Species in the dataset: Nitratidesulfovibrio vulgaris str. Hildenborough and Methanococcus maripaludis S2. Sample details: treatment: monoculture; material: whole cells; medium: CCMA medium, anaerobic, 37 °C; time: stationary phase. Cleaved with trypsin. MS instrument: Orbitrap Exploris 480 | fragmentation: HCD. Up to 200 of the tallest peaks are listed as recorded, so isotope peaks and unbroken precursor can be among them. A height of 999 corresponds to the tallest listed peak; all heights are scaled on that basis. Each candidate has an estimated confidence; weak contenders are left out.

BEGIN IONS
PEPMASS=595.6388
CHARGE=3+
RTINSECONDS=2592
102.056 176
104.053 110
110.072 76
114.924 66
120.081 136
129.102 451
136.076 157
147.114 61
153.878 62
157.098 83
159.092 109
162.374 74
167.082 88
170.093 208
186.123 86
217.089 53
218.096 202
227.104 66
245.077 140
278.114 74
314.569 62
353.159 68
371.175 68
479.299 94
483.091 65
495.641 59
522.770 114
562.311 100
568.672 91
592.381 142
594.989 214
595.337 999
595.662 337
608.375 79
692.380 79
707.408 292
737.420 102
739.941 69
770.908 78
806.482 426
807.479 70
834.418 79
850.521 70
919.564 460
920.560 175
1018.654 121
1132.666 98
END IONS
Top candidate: NMDEYNVLVDIFGKK
Confidence: 0.99
PTMs: none
Calculated monoisotopic mass: 1783.8815 Da
Precursor error: +7.3 ppm
Explained intensity: 47%
Cleavages seen: 7 of 14
Protein match: Pantoate kinase (MMP0398, Q6M073)
Position in protein: 175-189
Protein's organism: Methanococcus maripaludis
Measured neutral mass: 1783.895 Da
Peaks accounted for:
  919.564 y8
  129.102 y1-H2O
  806.482 y7
  707.408 y6
  218.096 a2
  102.056 immonium E
  920.560 y8 isotope
  136.076 immonium Y
  592.381 y5
  245.077 internal DE
  120.081 immonium F
  104.053 immonium M
  1132.666 y10
  479.299 y4
  186.123 internal GK
  278.114 internal YN
  807.479 y7 isotope
  147.114 y1